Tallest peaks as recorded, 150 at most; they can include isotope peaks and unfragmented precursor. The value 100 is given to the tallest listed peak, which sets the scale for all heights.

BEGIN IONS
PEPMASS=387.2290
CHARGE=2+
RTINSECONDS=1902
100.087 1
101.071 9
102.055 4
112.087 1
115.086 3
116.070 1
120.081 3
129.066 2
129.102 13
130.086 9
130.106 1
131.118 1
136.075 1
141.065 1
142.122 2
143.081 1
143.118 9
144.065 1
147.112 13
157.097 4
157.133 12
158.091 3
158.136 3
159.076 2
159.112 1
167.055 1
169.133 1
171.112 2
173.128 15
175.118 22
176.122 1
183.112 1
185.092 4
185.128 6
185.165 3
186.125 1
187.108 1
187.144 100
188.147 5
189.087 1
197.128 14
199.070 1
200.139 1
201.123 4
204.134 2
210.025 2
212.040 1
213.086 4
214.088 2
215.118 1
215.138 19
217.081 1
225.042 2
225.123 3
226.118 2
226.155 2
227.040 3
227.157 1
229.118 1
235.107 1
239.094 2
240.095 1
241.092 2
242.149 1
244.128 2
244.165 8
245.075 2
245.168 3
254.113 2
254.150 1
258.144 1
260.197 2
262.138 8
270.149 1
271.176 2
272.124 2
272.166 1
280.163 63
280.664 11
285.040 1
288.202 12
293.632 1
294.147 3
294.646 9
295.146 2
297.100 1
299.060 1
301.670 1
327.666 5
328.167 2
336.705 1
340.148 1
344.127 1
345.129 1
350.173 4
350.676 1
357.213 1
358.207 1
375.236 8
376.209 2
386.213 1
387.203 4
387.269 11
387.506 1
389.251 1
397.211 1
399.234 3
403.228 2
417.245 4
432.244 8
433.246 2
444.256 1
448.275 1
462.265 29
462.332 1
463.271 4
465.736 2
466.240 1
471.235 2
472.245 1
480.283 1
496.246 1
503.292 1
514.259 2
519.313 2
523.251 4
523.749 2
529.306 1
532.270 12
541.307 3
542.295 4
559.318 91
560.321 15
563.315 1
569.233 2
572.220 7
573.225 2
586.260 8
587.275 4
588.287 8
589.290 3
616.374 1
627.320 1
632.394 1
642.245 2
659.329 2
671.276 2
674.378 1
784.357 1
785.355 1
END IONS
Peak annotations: y1 +R 175.118; y2 +I 288.202; y3 +S 375.236; y4 +S 462.265; y5 +P 559.318; y5²⁺ 280.163; y6²⁺ +L 336.705; b2 +TL 215.138; y1-NH3 158.091; y2-NH3 271.176; y3-NH3 358.207; y4-H2O 444.256; y5-H2O 541.307; y5-NH3 542.295; b2-H2O 197.128; a2 187.144; int(PS-CO) 157.097; int(SI-CO) 173.128; int(SI-H2O) 183.112; int(PS) 185.092; int(SI) 201.123; int(PSS-H2O) 254.113; int(PSS) 272.124; Imm-R-NH3 112.087; y1 isotope 176.122; a2 isotope 188.147; y5²⁺ isotope 280.664; y4 isotope 463.271; y5 isotope 560.321
Match: TLPSSIR, good
PTMs: none; Formula: C33H60N10O11; Precursor error: -1.1 ppm; Observed mass: 772.443 Da

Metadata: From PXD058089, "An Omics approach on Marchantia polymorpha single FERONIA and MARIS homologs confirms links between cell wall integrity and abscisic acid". Species of origin: Marchantia polymorpha. The digest was prepared with trypsin. Run on Q Exactive Plus, fragmented with HCD.